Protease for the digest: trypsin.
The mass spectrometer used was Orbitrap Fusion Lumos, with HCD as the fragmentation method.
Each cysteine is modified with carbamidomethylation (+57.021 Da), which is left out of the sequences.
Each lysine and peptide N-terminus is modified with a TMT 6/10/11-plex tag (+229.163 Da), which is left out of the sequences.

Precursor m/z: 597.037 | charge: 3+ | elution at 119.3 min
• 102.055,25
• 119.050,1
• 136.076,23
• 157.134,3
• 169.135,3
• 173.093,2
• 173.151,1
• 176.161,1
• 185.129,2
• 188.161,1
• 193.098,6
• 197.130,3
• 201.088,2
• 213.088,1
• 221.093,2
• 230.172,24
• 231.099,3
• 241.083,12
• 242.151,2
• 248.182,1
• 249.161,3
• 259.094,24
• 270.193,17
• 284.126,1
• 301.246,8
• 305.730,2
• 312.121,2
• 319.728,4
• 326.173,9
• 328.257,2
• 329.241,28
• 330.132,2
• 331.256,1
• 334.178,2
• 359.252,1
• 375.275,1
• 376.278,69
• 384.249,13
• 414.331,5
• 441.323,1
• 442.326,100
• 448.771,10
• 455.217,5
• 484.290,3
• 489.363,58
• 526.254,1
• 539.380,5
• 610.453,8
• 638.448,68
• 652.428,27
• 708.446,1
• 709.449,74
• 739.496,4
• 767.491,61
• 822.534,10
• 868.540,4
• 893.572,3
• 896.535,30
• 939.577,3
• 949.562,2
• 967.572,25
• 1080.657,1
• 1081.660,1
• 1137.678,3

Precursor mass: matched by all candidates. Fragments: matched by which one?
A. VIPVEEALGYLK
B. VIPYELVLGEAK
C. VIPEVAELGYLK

Answer: A (VIPVEEALGYLK). b and y ions matched: 15 for A, 4 for B and 12 for C.

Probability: 99%
Labelled peaks:
  102.055 Imm-E
  136.076 Imm-Y
  157.134 int(AL-CO)
  169.135 int(PV-CO)
  173.093 int(EA-CO)
  185.129 int(AL)
  193.098 int(GY-CO)
  197.130 int(PV)
  201.088 int(EA)
  221.093 int(GY)
  230.172 whole tag
  231.099 int(EE-CO)
  241.083 int(EE-H2O)
  242.151 int(ALG)
  259.094 int(EE)
  301.246 a1
  312.121 int(EEA-H2O)
  326.173 int(PVE)
  329.241 b1
  330.132 int(EEA)
  334.178 int(LGY)
  359.252 y1-NH3
  376.278 y1
  414.331 a2
  442.326 b2
  455.217 int(PVEE)
  489.363 y2
  526.254 int(PVEEA)
  539.380 b3
  610.453 a4
  638.448 b4
  652.428 y3
  709.449 y4
  739.496 a5
  767.491 b5
  822.534 y5
  868.540 a6
  893.572 y6
  896.535 b6
  939.577 a7
  949.562 b7-H2O
  967.572 b7
  1080.657 b8
  1081.660 b8 iso1
  1137.678 b9